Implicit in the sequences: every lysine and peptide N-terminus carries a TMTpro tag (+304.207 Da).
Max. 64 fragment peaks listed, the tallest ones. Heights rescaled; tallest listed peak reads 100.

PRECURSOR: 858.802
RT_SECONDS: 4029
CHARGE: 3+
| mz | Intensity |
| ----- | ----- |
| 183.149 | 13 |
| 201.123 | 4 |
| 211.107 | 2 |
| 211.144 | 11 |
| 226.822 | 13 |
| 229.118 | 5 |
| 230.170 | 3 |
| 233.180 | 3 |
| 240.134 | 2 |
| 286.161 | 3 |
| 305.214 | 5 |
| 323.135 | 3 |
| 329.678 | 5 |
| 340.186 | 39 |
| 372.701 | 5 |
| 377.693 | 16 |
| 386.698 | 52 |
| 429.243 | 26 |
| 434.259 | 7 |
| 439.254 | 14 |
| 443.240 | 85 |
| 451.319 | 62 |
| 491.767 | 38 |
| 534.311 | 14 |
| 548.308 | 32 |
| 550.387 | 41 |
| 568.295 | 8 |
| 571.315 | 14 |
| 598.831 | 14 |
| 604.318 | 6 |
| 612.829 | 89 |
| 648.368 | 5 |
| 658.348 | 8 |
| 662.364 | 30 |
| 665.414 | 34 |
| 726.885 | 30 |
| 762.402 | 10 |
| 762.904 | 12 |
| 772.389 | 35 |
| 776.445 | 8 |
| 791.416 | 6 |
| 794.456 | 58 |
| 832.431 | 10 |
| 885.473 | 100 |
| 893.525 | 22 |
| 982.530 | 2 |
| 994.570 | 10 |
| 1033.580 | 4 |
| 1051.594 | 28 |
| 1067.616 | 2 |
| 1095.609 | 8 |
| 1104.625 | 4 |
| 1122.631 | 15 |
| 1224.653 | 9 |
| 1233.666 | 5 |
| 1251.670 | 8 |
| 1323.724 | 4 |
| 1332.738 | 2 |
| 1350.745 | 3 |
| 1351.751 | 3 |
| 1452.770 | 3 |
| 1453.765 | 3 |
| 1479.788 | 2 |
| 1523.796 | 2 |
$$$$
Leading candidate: EHSNLPIEVEAGTVEDVK (0.99)
Modified residues: only the fixed ones; Chemical formula: C100[13C]14H186N24[15N]4O38; Theoretical neutral mass: 2573.3834 Da; Matched intensity: 92%; Backbone bonds with an ion: 17 of 17; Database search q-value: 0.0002; From protein: Probable nicotinate-nucleotide pyrophosphorylase [carboxylating] (nadC, Q6MJL3); Position in protein: 180-197; Species: Bdellovibrio bacteriovorus; Precursor neutral mass: 2573.384 Da; Order not fixed by the main ion series: none
What each peak is: 885.473 (b5) | 612.829 (b8++) | 443.240 (b5++) | 451.319 (y1) | 794.456 (y4) | 386.698 (b4++) | 550.387 (y2) | 340.186 (int PIE) | 491.767 (b6++) | 772.389 (b4) | 665.414 (y3) | 548.308 (b7++) | 662.364 (b9++) | 726.885 (b10++) | 1051.594 (y7) | 893.525 (y5) | 377.693 (b4-H2O++) | 1122.631 (y8) | 571.315 (b2) | 439.254 (int PIEV) | 183.149 (int LP-CO) | 762.904 (b11++ M+1) | 211.144 (int LP) | 994.570 (y6) | 762.402 (b11++) | 832.431 (b13-H2O++) | 1224.653 (b8) | 776.445 (y4-H2O) | 568.295 (int PIEVE) | 1095.609 (b7) | 1251.670 (y9) | 658.348 (b3) | 434.259 (b1) | 604.318 (b8-NH3++) | 305.214 (cleaved tag) | 329.678 (b3++) | 1233.666 (y9-H2O) | 229.118 (int EV) | 1323.724 (b9) | 1104.625 (y8-H2O) | 1033.580 (y7-H2O) | 201.123 (int TV) | 1453.765 (b10 M+1) | 1351.751 (y10 M+1) | 1452.770 (b10) | 286.161 (b2++) | 1350.745 (y10) | 1067.616 (a7) | 211.107 (int EV-H2O) | 1332.738 (y10-H2O) | 1479.788 (y11) | 982.530 (b6) | 1523.796 (b11)

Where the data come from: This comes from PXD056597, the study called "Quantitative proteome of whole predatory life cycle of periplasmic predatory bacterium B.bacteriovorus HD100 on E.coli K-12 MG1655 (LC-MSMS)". The sample was sourced from Bdellovibrio bacteriovorus HD100. For digestion, trypsin was used. Spectra from Orbitrap Fusion Lumos.